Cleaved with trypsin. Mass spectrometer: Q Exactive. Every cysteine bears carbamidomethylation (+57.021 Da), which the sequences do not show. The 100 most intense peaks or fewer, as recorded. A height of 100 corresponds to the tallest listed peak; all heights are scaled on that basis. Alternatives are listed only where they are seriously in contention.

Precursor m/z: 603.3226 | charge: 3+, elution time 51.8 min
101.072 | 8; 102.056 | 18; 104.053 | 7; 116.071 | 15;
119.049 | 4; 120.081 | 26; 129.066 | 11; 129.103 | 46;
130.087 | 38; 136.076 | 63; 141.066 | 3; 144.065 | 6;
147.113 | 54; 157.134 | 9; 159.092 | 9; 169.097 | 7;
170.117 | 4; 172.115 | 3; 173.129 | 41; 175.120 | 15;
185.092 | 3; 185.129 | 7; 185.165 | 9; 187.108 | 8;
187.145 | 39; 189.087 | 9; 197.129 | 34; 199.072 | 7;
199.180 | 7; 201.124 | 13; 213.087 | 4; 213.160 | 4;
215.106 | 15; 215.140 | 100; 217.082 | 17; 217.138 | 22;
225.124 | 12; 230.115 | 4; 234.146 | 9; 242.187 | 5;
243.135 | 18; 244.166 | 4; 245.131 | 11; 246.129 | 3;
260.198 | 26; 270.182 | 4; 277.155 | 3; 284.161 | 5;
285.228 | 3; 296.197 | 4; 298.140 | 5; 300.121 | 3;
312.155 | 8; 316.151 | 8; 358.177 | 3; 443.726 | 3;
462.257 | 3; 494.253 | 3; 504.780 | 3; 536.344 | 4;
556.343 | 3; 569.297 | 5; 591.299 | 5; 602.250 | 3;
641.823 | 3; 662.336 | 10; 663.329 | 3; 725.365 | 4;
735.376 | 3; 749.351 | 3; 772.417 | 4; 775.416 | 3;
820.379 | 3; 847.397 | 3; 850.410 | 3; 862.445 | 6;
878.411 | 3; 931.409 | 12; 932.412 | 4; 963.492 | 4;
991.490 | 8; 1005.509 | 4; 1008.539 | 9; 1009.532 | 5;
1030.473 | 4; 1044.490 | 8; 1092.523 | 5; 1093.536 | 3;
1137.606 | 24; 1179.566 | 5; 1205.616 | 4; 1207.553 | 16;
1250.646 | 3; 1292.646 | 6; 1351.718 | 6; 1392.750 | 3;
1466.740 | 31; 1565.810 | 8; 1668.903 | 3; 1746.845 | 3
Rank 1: ELVDTIESNRDLYLK
Est. probability: 0.99
Next best: n/a
Mods: none
Theoretical neutral mass: 1806.9363 Da
Error: +5.3 ppm
Matched intensity: 45%
Bonds covered: 8 of 14
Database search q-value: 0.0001
From protein: Lipoprotein (HMPREF9195_02205, A0AA87NPY4)
Residues: 256-270
Observed mass: 1806.946 Da
Order not fixed by the main ion series: E1-L2, T5-I6, S8-D11, L12-Y13
Fragment assignments: 215.140 = a2 | 136.076 = imm Y | 147.113 = y1 | 129.103 = y1-H2O | 130.087 = y1-NH3 | 1466.740 = y12 | 260.198 = y2 | 1137.606 = y9 | 243.135 = b2 | 102.056 = a1 | 225.124 = b2-H2O | 1008.539 = y8 | 316.151 = internal VDT | 1565.810 = y13 | 1351.718 = y11 | 569.297 = y9 2+ | 298.140 = internal VDT-H2O | 242.187 = y2-H2O | 725.365 = y12-NH3 2+ | 536.344 = y4 | 504.780 = y8 2+